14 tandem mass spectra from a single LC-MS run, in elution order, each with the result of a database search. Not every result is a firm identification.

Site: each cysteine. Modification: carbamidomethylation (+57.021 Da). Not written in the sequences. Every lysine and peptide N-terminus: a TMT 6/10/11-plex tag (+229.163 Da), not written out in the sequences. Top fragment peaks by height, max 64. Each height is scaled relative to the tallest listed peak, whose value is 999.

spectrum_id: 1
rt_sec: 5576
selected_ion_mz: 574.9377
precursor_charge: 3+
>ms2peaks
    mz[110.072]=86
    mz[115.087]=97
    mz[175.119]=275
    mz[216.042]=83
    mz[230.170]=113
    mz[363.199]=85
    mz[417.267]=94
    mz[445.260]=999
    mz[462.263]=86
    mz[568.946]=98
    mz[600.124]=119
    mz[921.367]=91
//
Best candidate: SQPPYTDY[+79.9663]VSTR (confidence 0.60); SQPPY[+79.9663]TDYVSTR (confidence 0.20); SQPPYT[+79.9663]DYVSTR (confidence 0.05)
Too few site-determining ions to place the modification firmly.
Source protein: Serine/threonine-protein kinase MAK (Mak, Q04859)
Annotated peaks, taking the likeliest candidate: 175.12 -> y1; 363.20 -> y3; 462.26 -> y4; 921.37 -> y7; 445.26 -> b2; 417.27 -> a2; 216.04 -> imm(Y(ph)); 230.17 -> intact tag

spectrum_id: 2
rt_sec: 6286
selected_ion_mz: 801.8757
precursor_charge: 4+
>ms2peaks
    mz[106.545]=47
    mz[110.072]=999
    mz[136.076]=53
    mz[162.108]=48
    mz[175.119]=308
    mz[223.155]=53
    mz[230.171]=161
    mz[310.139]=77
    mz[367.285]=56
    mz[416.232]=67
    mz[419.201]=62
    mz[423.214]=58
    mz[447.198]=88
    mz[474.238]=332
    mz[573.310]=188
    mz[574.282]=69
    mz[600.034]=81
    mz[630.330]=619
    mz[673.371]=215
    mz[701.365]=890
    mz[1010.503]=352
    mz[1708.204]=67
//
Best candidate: EDVGAPPDHLWVHQEGVY[+79.9663]RDEYQR (confidence 0.55); EDVGAPPDHLWVHQEGVYRDEY[+79.9663]QR (confidence 0.35)
Too few site-determining ions to place the modification firmly.
Source protein: Protein p13 MTCP-1 (Mtcp1, Q60945)
Annotated peaks, taking the likeliest candidate: 175.12 -> y1; 474.24 -> b2; 573.31 -> b3; 630.33 -> b4; 701.37 -> b5; 1010.50 -> b8; 574.28 -> b9(2+); 673.37 -> a5; 310.14 -> internal-PPD; 423.21 -> internal-WVH; 447.20 -> internal-PPDH; 110.07 -> imm(H); 136.08 -> imm(Y); 230.17 -> intact tag

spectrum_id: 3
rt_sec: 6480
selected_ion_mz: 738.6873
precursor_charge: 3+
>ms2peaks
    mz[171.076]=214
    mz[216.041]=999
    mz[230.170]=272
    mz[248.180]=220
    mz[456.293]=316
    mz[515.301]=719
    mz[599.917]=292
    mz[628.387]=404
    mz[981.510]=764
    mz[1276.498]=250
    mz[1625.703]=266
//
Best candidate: GEVITTY[+79.9663]CPANNEPIAR (confidence 0.80); GEVITT[+79.9663]YCPANNEPIAR (confidence 0.05)
Too few site-determining ions to place the modification firmly.
Source protein: Alpha-aminoadipic semialdehyde dehydrogenase (Aldh7a1, Q9DBF1)
Annotated peaks, taking the likeliest candidate: 456.29 -> y4; 981.51 -> y9; 515.30 -> b3; 628.39 -> b4; 216.04 -> imm(Y(ph)); 230.17 -> intact tag

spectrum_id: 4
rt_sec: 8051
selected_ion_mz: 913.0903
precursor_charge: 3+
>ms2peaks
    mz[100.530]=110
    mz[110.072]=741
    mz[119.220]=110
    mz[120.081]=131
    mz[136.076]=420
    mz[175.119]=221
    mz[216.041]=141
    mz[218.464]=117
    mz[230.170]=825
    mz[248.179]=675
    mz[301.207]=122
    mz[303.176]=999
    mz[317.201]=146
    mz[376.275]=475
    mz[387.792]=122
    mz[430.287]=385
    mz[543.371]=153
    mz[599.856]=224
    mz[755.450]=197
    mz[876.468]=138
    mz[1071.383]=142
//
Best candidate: SLLPDHTSDNPFLHTY[+79.9663]GDDQR (confidence 0.90)
Molecular formula: C113[13C]4H175N31[15N]O42P
Source protein: Glutamate receptor ionotropic, NMDA 2A (Grin2a, P35436)
Stretches of unproven order: P4-D5, H6-L13, H14-D19
Annotated peaks: 175.12 -> y1; 303.18 -> y2; 1071.38 -> y8; 317.20 -> b1; 430.29 -> b2; 543.37 -> b3; 755.45 -> b5; 110.07 -> imm(H); 120.08 -> imm(F); 136.08 -> imm(Y); 216.04 -> imm(Y(ph)); 230.17 -> intact tag

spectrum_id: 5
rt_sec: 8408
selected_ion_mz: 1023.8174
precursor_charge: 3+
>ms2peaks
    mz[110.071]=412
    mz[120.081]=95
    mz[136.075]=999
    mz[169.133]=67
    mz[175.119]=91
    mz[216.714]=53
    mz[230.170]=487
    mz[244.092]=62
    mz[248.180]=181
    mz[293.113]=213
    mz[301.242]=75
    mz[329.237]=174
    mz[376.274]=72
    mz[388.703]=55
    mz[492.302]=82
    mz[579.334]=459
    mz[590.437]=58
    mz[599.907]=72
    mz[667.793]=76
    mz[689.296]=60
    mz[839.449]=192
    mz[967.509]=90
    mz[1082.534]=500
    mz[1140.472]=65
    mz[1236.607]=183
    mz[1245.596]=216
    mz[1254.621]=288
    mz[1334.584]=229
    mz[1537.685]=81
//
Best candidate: VYSPYQDYYEVVPPNAHEATY[+79.9663]VR (confidence 0.60); VYSPYQDYYEVVPPNAHEAT[+79.9663]YVR (confidence 0.40)
Too few site-determining ions to place the modification firmly.
Source protein: Pleckstrin homology domain-containing family B member 1 (Plekhb1, Q9QYE9)
Annotated peaks, taking the likeliest candidate: 175.12 -> y1; 689.30 -> y5; 1140.47 -> y9; 1334.58 -> y11; 667.79 -> y11(2+); 329.24 -> b1; 492.30 -> b2; 579.33 -> b3; 839.45 -> b5; 967.51 -> b6; 1082.53 -> b7; 1245.60 -> b8; 1537.69 -> b10; 301.24 -> a1; 244.09 -> internal-QD; 293.11 -> internal-YE; 110.07 -> imm(H); 136.08 -> imm(Y); 230.17 -> intact tag

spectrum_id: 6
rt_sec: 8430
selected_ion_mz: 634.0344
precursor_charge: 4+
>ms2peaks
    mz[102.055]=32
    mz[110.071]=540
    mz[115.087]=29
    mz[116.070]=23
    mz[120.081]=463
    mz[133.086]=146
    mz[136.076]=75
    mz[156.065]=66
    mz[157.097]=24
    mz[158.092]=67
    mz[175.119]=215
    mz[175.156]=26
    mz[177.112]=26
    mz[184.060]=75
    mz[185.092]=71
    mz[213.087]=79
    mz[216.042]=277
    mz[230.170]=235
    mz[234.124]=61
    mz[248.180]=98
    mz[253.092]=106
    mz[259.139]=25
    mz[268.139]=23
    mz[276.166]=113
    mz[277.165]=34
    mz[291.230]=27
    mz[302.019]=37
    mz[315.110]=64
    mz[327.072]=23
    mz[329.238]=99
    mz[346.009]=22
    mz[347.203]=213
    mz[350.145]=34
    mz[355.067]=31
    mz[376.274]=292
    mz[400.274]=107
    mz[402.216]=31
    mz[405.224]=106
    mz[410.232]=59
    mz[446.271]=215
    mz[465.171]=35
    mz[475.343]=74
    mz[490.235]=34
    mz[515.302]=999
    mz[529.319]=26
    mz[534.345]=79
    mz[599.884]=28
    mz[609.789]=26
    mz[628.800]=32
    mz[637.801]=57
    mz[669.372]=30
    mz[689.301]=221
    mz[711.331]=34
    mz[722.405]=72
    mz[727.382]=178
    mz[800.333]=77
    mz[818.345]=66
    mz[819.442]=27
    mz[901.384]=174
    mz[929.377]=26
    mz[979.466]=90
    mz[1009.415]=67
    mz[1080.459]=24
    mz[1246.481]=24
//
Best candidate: VADPDHDHTGFLT[+79.9663]EY[+79.9663]VATR (confidence 0.98)
Molecular formula: C102[13C]4H160N27[15N]O40P2
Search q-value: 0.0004
Stretches of unproven order: P4-D5, H6-D7, H8-G10, L12-T13
Annotated peaks: 175.12 -> y1; 276.17 -> y2; 347.20 -> y3; 446.27 -> y4; 689.30 -> y5; 818.35 -> y6; 329.24 -> b1; 400.27 -> b2; 515.30 -> b3; 727.38 -> b5; 979.47 -> b7; 490.24 -> b7(2+); 637.80 -> b10(2+); 711.33 -> b11(2+); 158.09 -> y1-NH3; 259.14 -> y2-NH3; 800.33 -> y6-H2O; 901.38 -> y7-H3PO4; 628.80 -> b10-H2O(2+); 185.09 -> internal-DP-CO; 213.09 -> internal-DP; 253.09 -> internal-DH; 350.15 -> internal-PDH; 465.17 -> internal-DPDH; 102.06 -> imm(E); 110.07 -> imm(H); 120.08 -> imm(F); 136.08 -> imm(Y); 216.04 -> imm(Y(ph)); 230.17 -> intact tag

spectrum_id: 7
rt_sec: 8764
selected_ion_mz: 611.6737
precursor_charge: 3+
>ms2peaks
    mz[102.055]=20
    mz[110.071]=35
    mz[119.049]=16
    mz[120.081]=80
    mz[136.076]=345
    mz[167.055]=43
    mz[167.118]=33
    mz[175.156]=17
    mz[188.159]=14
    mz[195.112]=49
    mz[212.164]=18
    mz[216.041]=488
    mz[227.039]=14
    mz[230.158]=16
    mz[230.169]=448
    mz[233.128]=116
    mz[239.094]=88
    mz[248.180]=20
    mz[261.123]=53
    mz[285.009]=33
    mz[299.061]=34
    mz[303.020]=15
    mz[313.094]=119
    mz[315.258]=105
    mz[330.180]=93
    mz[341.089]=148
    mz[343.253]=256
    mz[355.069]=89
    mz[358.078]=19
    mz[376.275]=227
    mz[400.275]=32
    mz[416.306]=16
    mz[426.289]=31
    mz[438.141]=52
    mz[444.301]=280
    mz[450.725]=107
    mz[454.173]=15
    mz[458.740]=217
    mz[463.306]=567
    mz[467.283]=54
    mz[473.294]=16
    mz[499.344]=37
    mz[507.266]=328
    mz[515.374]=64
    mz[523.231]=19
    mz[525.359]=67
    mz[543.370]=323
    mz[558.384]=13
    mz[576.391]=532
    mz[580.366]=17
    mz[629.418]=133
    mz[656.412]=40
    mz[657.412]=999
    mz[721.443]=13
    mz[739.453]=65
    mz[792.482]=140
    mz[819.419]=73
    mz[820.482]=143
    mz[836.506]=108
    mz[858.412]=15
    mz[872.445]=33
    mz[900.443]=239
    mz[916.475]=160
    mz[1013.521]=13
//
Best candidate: ITVNYPPY[+79.9663]ISK (confidence 0.55); ITVNY[+79.9663]PPYISK (confidence 0.40)
Too few site-determining ions to place the modification firmly.
Source protein: Opioid binding protein/cell adhesion molecule-like (Opcml, G5E8G3)
Annotated peaks, taking the likeliest candidate: 376.28 -> y1; 463.31 -> y2; 576.39 -> y3; 819.42 -> y4; 916.48 -> y5; 458.74 -> y5(2+); 1013.52 -> y6; 507.27 -> y6(2+); 343.25 -> b1; 444.30 -> b2; 543.37 -> b3; 657.41 -> b4; 820.48 -> b5; 558.38 -> y3-H2O; 426.29 -> b2-H2O; 525.36 -> b3-H2O; 315.26 -> a1; 416.31 -> a2; 515.37 -> a3; 629.42 -> a4; 792.48 -> a5; 167.12 -> internal-PP-CO; 195.11 -> internal-PP; 233.13 -> internal-YP-CO; 261.12 -> internal-YP; 313.09 -> internal-PY[+79.9663]-CO; 341.09 -> internal-PY[+79.9663]; 438.14 -> internal-PPY[+79.9663]; 454.17 -> internal-PY[+79.9663]I; 136.08 -> imm(Y); 216.04 -> imm(Y(ph)); 230.17 -> intact tag

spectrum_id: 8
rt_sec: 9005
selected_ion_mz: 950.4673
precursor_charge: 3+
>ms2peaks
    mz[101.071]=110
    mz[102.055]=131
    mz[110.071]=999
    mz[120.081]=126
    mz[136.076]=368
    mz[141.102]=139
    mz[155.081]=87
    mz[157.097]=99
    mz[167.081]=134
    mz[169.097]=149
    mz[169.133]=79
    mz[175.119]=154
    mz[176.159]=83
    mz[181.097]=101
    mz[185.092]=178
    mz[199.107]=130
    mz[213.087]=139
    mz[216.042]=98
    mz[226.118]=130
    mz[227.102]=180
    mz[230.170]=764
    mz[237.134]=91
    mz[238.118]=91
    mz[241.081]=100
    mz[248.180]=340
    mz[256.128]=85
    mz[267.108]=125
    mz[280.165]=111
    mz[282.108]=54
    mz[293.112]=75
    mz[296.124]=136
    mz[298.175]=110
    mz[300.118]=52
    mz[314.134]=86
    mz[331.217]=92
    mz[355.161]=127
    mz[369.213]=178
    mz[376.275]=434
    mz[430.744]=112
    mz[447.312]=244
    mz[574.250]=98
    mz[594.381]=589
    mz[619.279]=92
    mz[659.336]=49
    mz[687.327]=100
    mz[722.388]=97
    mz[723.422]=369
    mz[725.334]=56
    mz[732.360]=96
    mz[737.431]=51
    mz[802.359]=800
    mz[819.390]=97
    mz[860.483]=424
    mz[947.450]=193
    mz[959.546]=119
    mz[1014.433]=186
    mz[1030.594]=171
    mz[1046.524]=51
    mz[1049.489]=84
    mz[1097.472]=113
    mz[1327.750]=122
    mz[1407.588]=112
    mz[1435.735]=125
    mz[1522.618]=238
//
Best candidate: TY[+79.9663]IDPDTYEDPSLAVHEFAK (confidence 0.99)
Molecular formula: C121[13C]8H192N25[15N]2O43P
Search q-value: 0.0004
Stretches of unproven order: P5-D6, T7-E9, P11-L13
Annotated peaks: 376.28 -> y1; 447.31 -> y2; 594.38 -> y3; 723.42 -> y4; 860.48 -> y5; 430.74 -> y5(2+); 959.55 -> y6; 1030.59 -> y7; 1327.75 -> y10; 331.22 -> b1; 574.25 -> b2; 687.33 -> b3; 802.36 -> b4; 1014.43 -> b6; 1407.59 -> b9; 1522.62 -> b10; 1097.47 -> b7-H2O; 659.34 -> a3; 157.10 -> internal-PS-CO; 167.08 -> internal-PS-H2O; 185.09 -> internal-PS; 213.09 -> internal-DP; 237.13 -> internal-VH; 267.11 -> internal-HE; 280.17 -> internal-PSL-H2O; 282.11 -> internal-DPS-H2O; 293.11 -> internal-YE; 296.12 -> internal-PDT-H2O; 298.18 -> internal-PSL; 300.12 -> internal-DPS; 314.13 -> internal-PDT; 369.21 -> internal-PSLA; 102.06 -> imm(E); 110.07 -> imm(H); 120.08 -> imm(F); 136.08 -> imm(Y); 216.04 -> imm(Y(ph)); 230.17 -> intact tag

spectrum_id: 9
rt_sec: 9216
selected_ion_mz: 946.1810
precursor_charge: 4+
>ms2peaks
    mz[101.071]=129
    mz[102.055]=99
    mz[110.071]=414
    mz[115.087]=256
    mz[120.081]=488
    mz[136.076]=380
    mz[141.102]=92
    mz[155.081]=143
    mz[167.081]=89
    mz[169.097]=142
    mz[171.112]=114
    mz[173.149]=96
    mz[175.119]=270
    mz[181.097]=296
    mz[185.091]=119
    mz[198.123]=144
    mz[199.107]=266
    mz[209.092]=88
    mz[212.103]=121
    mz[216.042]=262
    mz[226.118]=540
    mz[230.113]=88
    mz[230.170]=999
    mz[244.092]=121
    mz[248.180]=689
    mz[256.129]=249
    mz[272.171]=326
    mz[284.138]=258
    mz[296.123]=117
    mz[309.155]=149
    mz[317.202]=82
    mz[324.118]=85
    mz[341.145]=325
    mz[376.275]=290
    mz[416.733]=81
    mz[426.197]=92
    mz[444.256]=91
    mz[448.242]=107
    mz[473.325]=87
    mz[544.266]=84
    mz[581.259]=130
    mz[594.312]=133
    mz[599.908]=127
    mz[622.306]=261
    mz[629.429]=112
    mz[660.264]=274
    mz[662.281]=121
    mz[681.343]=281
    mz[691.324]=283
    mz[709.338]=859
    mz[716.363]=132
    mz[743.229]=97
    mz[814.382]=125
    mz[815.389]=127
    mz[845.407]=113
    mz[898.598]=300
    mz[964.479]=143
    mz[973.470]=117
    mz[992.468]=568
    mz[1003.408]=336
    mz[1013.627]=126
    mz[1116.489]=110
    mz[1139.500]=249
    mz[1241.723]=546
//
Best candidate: SMSSSPWM[+15.9949]PQDGFDPSDY[+79.9663]AEPMDAVVKPR (confidence 0.85)
Molecular formula: C156[13C]8H248N37[15N]2O55PS3
Source protein: Rho GTPase-activating protein 35 (Arhgap35, Q91YM2)
Stretches of unproven order: P6-W7, P9-E20, P21-M22, A24-V26
Annotated peaks: 175.12 -> y1; 272.17 -> y2; 629.43 -> y3; 898.60 -> y6; 1013.63 -> y7; 1241.72 -> y9; 317.20 -> b1; 448.24 -> b2; 622.31 -> b4; 709.34 -> b5; 992.47 -> b7; 1139.50 -> b8; 691.32 -> b5-H2O; 594.31 -> a4; 681.34 -> a5; 964.48 -> a7; 341.15 -> internal-PQD; 660.26 -> internal-PQDGFD; 743.23 -> internal-PSDY[+79.9663]AE; 101.07 -> imm(Q); 102.06 -> imm(E); 120.08 -> imm(F); 136.08 -> imm(Y); 216.04 -> imm(Y(ph)); 230.17 -> intact tag

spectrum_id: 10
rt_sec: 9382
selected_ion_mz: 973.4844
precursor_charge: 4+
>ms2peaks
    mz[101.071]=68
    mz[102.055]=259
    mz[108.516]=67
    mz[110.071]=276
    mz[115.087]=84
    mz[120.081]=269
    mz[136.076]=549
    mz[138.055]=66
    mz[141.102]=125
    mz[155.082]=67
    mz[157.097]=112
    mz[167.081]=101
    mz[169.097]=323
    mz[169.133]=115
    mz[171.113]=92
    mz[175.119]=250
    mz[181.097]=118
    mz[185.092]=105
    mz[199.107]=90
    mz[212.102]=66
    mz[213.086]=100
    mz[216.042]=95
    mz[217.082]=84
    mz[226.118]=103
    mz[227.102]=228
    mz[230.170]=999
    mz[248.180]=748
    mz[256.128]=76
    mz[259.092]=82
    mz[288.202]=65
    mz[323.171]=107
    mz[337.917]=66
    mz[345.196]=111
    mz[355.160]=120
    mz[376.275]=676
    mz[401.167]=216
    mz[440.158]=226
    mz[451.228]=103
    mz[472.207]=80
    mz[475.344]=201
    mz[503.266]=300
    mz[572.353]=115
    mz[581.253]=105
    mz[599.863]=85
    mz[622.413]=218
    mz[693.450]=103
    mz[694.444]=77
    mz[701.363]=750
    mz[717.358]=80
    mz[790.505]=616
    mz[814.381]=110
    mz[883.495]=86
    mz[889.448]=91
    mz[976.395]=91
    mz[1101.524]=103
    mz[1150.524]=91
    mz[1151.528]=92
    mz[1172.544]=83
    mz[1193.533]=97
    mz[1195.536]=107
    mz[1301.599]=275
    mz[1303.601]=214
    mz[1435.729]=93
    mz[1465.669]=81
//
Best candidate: DASPTPSTDAEYPANGSGADRIY[+79.9663]DLNIPAFVK (confidence 0.50); DASPTPSTDAEY[+79.9663]PANGSGADRIYDLNIPAFVK (confidence 0.35); DASPTPSTDAEYPANGS[+79.9663]GADRIYDLNIPAFVK (confidence 0.05)
Too few site-determining ions to place the modification firmly.
Source protein: Cytoplasmic protein NCK2 (Nck2, O55033)
Annotated peaks, taking the likeliest candidate: 376.28 -> y1; 475.34 -> y2; 622.41 -> y3; 693.45 -> y4; 790.51 -> y5; 345.20 -> b1; 503.27 -> b3; 701.36 -> b5; 1101.52 -> b9; 1172.54 -> b10; 1301.60 -> b11; 1193.53 -> b22-NH3(2+); 256.13 -> internal-ASP; 401.17 -> internal-PSTD; 102.06 -> imm(E); 120.08 -> imm(F); 136.08 -> imm(Y); 216.04 -> imm(Y(ph)); 230.17 -> intact tag

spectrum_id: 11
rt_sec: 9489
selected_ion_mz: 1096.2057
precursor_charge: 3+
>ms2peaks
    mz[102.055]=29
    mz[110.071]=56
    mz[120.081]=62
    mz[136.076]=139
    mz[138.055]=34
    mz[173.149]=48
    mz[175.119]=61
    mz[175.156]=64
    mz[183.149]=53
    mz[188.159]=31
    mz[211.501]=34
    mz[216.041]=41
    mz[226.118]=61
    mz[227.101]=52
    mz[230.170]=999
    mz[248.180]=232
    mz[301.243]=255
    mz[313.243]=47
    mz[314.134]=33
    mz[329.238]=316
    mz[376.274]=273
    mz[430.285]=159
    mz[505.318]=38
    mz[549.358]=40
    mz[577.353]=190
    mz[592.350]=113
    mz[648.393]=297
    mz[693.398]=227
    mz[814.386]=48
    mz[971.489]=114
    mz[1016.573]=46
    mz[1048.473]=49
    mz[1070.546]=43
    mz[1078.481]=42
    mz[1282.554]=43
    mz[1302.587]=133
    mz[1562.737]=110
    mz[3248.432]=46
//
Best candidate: VTFAPTY[+79.9663]KYDLFSEDYDTSEK (confidence 0.50); VTFAPTYKY[+79.9663]DLFSEDYDTSEK (confidence 0.40)
Too few site-determining ions to place the modification firmly.
Source protein: Synaptojanin-1 (Synj1, Q8CHC4)
Annotated peaks, taking the likeliest candidate: 376.27 -> y1; 505.32 -> y2; 592.35 -> y3; 693.40 -> y4; 971.49 -> y6; 1302.59 -> y9; 1562.74 -> y11; 329.24 -> b1; 430.29 -> b2; 577.35 -> b3; 648.39 -> b4; 301.24 -> a1; 549.36 -> a3; 102.06 -> imm(E); 120.08 -> imm(F); 136.08 -> imm(Y); 216.04 -> imm(Y(ph)); 230.17 -> intact tag

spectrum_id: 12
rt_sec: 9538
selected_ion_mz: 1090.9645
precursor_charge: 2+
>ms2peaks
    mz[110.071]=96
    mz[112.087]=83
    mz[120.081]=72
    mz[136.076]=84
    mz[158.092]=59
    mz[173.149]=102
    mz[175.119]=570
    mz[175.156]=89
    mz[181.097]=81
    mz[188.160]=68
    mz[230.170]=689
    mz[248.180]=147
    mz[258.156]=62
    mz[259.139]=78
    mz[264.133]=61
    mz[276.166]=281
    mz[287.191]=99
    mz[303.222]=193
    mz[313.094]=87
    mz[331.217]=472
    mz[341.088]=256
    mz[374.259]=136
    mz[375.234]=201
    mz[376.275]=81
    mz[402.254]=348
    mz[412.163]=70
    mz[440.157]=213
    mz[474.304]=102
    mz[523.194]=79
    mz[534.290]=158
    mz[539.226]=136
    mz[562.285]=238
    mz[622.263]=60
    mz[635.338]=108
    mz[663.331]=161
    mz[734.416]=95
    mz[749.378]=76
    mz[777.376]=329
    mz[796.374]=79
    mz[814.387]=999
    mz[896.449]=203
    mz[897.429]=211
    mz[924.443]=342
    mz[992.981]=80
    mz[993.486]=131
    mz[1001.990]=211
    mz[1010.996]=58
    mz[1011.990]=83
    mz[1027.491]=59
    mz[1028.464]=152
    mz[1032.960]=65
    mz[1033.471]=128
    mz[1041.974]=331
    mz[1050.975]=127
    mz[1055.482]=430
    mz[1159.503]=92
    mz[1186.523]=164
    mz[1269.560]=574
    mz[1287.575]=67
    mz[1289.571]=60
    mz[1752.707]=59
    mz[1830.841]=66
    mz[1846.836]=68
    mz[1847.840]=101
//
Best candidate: TACTNFMMT[+79.9663]PY[+79.9663]VVTR (confidence 0.99)
Molecular formula: C85[13C]4H144N21[15N]O31P2S3
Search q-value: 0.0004
Source protein: Mitogen-activated protein kinase 9 (Mapk9, Q9WTU6)
Stretches of unproven order: P10-Y11
Annotated peaks: 175.12 -> y1; 276.17 -> y2; 375.23 -> y3; 474.30 -> y4; 814.39 -> y6; 331.22 -> b1; 402.25 -> b2; 562.29 -> b3; 663.33 -> b4; 777.38 -> b5; 924.44 -> b6; 1055.48 -> b7; 1186.52 -> b8; 158.09 -> y1-NH3; 258.16 -> y2-H2O; 259.14 -> y2-NH3; 796.37 -> y6-H2O; 897.43 -> y7-H3PO4; 1028.46 -> y8-H3PO4; 1159.50 -> y9-H3PO4; 1269.56 -> b9-H3PO4; 303.22 -> a1; 374.26 -> a2; 534.29 -> a3; 635.34 -> a4; 749.38 -> a5; 896.45 -> a6; 1027.49 -> a7; 1041.97 -> prec-H3PO4(2+); 313.09 -> internal-PY[+79.9663]-CO; 341.09 -> internal-PY[+79.9663]; 440.16 -> internal-PY[+79.9663]V; 523.19 -> internal-CTNF; 539.23 -> internal-PY[+79.9663]VV; 112.09 -> imm(R-NH3); 120.08 -> imm(F); 136.08 -> imm(Y); 230.17 -> intact tag

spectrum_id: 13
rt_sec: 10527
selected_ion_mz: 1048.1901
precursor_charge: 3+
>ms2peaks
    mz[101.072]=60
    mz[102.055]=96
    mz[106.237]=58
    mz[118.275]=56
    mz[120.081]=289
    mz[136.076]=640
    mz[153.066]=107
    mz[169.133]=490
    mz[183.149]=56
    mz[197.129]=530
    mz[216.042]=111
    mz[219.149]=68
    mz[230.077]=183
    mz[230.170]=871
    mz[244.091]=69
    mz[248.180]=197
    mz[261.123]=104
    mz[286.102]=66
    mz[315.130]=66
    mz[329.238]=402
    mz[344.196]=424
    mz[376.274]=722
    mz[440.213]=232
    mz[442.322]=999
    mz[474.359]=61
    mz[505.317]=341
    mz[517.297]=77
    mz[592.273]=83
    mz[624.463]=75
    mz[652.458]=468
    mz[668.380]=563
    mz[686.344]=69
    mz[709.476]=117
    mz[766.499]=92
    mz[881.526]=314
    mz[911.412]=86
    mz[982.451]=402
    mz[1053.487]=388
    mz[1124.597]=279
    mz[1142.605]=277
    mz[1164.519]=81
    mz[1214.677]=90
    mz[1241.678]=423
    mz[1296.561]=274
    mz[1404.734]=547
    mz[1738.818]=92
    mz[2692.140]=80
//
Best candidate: VIPLGGDCTVYPVFVNEAAY[+79.9663]YEK (confidence 0.99)
Molecular formula: C137[13C]8H219N28[15N]2O43PS
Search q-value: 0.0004
Source protein: Aspartoacylase (Aspa, Q8R3P0)
Stretches of unproven order: P3-L4, C8-T9, P12-V15, N16-E17
Annotated peaks: 376.27 -> y1; 505.32 -> y2; 668.38 -> y3; 911.41 -> y4; 982.45 -> y5; 1053.49 -> y6; 1296.56 -> y8; 1738.82 -> y12; 329.24 -> b1; 442.32 -> b2; 652.46 -> b4; 709.48 -> b5; 766.50 -> b6; 881.53 -> b7; 1142.61 -> b9; 1241.68 -> b10; 1404.73 -> b11; 1164.52 -> y7-H2O; 1124.60 -> b9-H2O; 624.46 -> a4; 169.13 -> internal-PV-CO; 197.13 -> internal-PV; 230.08 -> internal-GGD; 244.09 -> internal-NE; 261.12 -> internal-YP; 315.13 -> internal-NEA; 344.20 -> internal-PVF; 440.21 -> internal-PLGGD; 686.34 -> internal-PVFVNE; 102.06 -> imm(E); 120.08 -> imm(F); 136.08 -> imm(Y); 216.04 -> imm(Y(ph)); 230.17 -> intact tag

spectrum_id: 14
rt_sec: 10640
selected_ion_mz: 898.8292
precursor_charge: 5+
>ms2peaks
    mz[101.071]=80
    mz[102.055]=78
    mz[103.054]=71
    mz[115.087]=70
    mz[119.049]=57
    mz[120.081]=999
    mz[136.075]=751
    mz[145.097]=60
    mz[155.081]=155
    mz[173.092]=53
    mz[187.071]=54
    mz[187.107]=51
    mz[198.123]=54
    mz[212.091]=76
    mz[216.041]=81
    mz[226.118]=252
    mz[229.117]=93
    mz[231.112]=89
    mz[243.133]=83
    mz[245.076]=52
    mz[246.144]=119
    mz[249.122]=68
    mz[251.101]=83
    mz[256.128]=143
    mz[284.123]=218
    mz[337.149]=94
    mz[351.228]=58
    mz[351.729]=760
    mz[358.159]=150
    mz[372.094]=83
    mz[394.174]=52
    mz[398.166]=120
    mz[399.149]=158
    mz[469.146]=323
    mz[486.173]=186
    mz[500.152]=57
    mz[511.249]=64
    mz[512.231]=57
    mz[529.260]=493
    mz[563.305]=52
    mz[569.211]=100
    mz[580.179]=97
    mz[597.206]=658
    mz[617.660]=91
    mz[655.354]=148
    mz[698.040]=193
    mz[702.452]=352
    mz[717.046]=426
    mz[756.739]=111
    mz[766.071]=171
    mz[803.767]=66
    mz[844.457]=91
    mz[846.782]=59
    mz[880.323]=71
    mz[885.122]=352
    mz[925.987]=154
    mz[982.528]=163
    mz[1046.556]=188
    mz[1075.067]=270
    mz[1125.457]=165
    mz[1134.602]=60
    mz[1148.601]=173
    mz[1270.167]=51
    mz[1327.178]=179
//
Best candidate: KDPEERPTFEYLQGFLEDYFTATEPQY[+79.9663]QPGENL (confidence 0.85)
Molecular formula: C196[13C]8H296N43[15N]2O67P
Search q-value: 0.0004
Source protein: Tyrosine-protein kinase Fyn (Fyn, P39688)
Stretches of unproven order: K1-D2, P3-E10, Y19-E24, P25-Q28, P29-E31, N32-L33
Annotated peaks: 246.14 -> y2; 529.26 -> y5; 1125.46 -> y9; 702.45 -> b2; 351.73 -> b2(2+); 844.46 -> b10(2+); 563.31 -> b10(3+); 925.99 -> b11(2+); 617.66 -> b11(3+); 982.53 -> b12(2+); 655.35 -> b12(3+); 1046.56 -> b13(2+); 698.04 -> b13(3+); 1075.07 -> b14(2+); 717.05 -> b14(3+); 1148.60 -> b15(2+); 766.07 -> b15(3+); 803.77 -> b16(3+); 846.78 -> b17(3+); 1327.18 -> b18(2+); 885.12 -> b18(3+); 229.12 -> y2-NH3; 358.16 -> y3-NH3; 511.25 -> y5-H2O; 512.23 -> y5-NH3; 145.10 -> internal-TA-CO; 155.08 -> internal-PG; 173.09 -> internal-TA; 187.07 -> internal-GE; 198.12 -> internal-PQ-CO; 226.12 -> internal-PQ; 231.11 -> internal-TF-H2O; 243.13 -> internal-LE; 245.08 -> internal-ED; 249.12 -> internal-TF; 284.12 -> internal-PGE; 372.09 -> internal-QY[+79.9663]; 398.17 -> internal-PGEN; 469.15 -> internal-PQY[+79.9663]; 500.15 -> internal-QY[+79.9663]Q; 597.21 -> internal-PQY[+79.9663]Q; 101.07 -> imm(Q); 102.06 -> imm(E); 120.08 -> imm(F); 136.08 -> imm(Y); 216.04 -> imm(Y(ph))

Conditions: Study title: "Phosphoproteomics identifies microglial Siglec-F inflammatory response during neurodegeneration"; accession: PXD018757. Species of origin: Mus musculus. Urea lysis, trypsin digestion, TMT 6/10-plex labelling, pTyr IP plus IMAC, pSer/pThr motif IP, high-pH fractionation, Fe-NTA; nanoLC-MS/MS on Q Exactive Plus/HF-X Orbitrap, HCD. Experimental condition: method: TMT labelled, phosphopeptide enrichment, LC-MS/MS; extract: phosphotyrosine enrichment. Enzyme: trypsin. Fragmentation = HCD.